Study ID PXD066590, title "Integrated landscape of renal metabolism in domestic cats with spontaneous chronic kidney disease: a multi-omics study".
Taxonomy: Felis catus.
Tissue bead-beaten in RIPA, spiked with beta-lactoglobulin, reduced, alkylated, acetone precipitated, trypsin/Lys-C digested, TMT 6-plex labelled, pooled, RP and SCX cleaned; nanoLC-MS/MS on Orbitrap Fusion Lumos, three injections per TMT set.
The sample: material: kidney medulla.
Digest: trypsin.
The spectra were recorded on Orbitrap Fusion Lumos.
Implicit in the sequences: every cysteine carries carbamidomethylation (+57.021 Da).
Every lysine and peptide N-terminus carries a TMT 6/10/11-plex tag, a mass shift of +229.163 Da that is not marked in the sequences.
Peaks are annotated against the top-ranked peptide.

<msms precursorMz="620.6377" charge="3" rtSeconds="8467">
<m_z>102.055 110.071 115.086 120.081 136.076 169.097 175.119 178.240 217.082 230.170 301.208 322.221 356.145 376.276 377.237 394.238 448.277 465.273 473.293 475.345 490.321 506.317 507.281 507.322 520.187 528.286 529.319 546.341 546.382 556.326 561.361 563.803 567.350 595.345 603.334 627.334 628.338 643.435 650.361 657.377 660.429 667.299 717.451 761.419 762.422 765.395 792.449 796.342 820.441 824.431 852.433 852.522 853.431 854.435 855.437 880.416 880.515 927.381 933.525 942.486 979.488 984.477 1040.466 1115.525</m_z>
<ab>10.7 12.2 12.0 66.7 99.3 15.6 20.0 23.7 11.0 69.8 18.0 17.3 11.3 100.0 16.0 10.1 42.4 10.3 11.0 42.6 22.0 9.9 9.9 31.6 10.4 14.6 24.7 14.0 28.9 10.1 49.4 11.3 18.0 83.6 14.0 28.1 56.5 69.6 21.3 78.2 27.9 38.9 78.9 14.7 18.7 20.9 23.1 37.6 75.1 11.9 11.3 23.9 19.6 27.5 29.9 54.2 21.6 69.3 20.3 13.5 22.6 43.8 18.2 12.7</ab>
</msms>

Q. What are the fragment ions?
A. imm. E at 102.055, imm. F at 120.081, imm. Y at 136.076, y1 at 175.119, cleaved tag at 230.170, b1 at 301.208, b3 at 529.319, b4 at 657.377, y5 at 667.299, a5 at 792.449, y6 at 796.342, b5 at 820.441, y7 at 927.381, b6 at 933.525, y8 at 1040.466

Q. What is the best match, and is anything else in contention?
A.
1. ALDQYLMEFNACR | secure
Likely interfering peptide: FIAVGYVDDTQFVR (3+), giving b2 at 490.321, b3 at 561.361, y5 at 650.361, b4 at 660.429, b5 at 717.451, y6 at 765.395, y7 at 880.416, b6 at 880.515, y8 at 979.488